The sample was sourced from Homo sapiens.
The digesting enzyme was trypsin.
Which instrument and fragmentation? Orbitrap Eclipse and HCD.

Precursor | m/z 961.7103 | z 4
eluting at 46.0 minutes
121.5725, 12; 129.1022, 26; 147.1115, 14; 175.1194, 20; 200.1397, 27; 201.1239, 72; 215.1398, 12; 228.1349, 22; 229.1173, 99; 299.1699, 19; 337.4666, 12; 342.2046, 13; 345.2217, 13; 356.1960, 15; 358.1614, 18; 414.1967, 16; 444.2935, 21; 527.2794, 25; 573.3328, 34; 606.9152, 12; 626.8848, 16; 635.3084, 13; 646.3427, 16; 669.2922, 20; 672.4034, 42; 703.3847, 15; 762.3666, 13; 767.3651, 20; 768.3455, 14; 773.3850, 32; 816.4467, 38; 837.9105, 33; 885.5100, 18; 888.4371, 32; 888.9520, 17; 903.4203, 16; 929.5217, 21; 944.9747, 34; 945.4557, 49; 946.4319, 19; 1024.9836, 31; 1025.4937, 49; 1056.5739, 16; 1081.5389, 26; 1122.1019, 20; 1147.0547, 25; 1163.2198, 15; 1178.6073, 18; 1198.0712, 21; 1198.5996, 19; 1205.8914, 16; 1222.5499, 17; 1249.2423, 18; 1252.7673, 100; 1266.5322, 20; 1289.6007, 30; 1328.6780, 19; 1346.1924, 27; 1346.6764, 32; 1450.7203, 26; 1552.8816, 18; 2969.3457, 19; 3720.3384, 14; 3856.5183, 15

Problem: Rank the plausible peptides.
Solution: {"VEEEDDAEHVLALTMLC(+57.02)LTEGAKDEC(+57.02)NVVEVVAR": "confident"}

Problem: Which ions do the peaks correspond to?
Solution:
  229.12 b_2
  201.12 a_2
  1025.49 y_18²⁺+i
  672.40 y_6
  573.33 y_5
  944.97 y_17²⁺
  837.91 y_15²⁺
  773.39 y_14²⁺
  888.44 y_16²⁺
  1024.98 y_18²⁺
  1289.60 y_11
  1346.19 y_24²⁺
  200.14 internal-AK
  1081.54 y_19²⁺
  1147.05 y_20²⁺
  444.29 y_4
  175.12 y_1
  1266.53 b_11
  767.37 b_14-H2O²⁺
  669.29 b_12²⁺
  358.16 b_3
  885.51 y_8
  1205.89 y_32³⁺
  345.22 y_3
  215.14 internal-LT